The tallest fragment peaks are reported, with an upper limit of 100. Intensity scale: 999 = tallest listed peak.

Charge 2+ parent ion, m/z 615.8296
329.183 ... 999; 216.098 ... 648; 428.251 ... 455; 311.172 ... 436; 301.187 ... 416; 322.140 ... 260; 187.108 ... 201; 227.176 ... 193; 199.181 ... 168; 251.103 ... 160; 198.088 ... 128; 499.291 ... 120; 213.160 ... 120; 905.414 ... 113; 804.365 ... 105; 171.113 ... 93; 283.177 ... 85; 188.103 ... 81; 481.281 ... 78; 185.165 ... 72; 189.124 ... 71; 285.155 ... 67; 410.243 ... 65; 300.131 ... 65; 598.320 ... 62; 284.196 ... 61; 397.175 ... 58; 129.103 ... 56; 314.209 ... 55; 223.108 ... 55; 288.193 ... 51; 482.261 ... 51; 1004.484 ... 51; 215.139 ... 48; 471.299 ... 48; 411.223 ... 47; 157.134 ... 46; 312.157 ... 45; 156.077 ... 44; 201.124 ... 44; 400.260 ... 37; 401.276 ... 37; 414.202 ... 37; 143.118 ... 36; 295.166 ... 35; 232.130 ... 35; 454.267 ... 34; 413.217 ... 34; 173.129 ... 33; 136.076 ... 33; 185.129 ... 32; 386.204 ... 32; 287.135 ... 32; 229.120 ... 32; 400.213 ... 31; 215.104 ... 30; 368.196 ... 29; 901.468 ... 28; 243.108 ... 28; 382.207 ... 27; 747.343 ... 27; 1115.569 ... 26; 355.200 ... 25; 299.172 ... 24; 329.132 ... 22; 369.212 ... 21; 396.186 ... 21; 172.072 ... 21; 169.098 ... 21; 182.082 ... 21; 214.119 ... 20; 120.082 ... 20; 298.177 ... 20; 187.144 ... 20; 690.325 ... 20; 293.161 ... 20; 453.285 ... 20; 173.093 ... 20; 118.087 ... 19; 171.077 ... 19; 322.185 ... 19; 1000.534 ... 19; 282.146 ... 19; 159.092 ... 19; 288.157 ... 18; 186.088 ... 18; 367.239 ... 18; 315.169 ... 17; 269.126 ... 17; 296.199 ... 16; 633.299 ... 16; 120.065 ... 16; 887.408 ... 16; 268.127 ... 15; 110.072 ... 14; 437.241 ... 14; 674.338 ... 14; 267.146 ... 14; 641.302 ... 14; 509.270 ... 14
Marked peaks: y1 +H = 156.077, y2 +S = 243.108, y3 +G = 300.131, y4 +I = 413.217, y6 +GY = 633.299, y7 +G = 690.325, y8 +G = 747.343, y9 +G = 804.365, y10 +T = 905.414, y11 +V = 1004.484, b2 +IL = 227.176, y10-H2O = 887.408, a2 = 199.181, immonium H = 110.072, immonium Y = 136.076
Top candidate: ILVTGGGGYIGSH
ID confidence: 90%
PTMs: none
Error: +3.4 ppm
Protein's organism: Danio rerio
Neutral mass: 1229.645 Da
Cleavage: one end was not made by the enzyme
Stretches of unproven order: G8-Y9

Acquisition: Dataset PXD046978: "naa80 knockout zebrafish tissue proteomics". Biological source: Danio rerio. Tissue lysis in NP-40 buffer, reduction/alkylation, protein aggregation capture on magnetic beads, trypsin/LysC digestion, C18 desalting; nanoLC 50 cm C18, 195 min gradient, Orbitrap Exploris 480 DDA Top15 HCD. Experimental condition: material: gut; genotype: wild type. The enzyme used for digestion was trypsin. Tandem mass spectra were obtained on Orbitrap Exploris 480 by means of HCD fragmentation.